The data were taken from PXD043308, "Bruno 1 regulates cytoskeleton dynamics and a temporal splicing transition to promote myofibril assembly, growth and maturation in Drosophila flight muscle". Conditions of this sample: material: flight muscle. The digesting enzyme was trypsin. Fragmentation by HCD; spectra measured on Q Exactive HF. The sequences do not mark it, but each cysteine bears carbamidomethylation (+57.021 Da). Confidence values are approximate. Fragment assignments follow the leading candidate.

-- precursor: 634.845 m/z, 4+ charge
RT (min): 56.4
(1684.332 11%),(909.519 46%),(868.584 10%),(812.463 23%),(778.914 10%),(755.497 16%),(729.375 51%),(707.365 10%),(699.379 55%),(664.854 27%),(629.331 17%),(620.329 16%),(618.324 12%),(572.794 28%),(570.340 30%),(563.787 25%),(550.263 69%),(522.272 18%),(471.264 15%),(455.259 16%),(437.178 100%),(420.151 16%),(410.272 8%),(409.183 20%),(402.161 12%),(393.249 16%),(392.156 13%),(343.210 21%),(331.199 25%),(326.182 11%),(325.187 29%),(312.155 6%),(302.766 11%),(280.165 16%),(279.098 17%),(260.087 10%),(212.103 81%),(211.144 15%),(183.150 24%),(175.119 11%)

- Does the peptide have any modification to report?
  The answer is no.

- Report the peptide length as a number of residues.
  23 residues.

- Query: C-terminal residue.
  That is arginine (R).

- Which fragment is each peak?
  699.379 (y6); 729.375 (b13++); 909.519 (y8); 570.340 (y5); 325.187 (int. VQP); 572.794 (b10++); 664.854 (b12++); 563.787 (b10-H2O++); 183.150 (int. PI-CO); 812.463 (y7); 343.210 (y3); 522.272 (b9++); 629.331 (b11++); 455.259 (y8++); 620.329 (b11-H2O++); 471.264 (y4); 211.144 (int. PI); 175.119 (y1); 326.182 (y3-NH3); 778.914 (b14++)

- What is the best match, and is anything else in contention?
  LAEHDLHVQTIAEVAPIEVQPAR
ID confidence: 0.99
Runners-up: none found

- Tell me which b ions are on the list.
  b9, b10, b11, b12, b13 and b14.

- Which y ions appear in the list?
  y1, y3, y4, y5, y6, y7 and y8.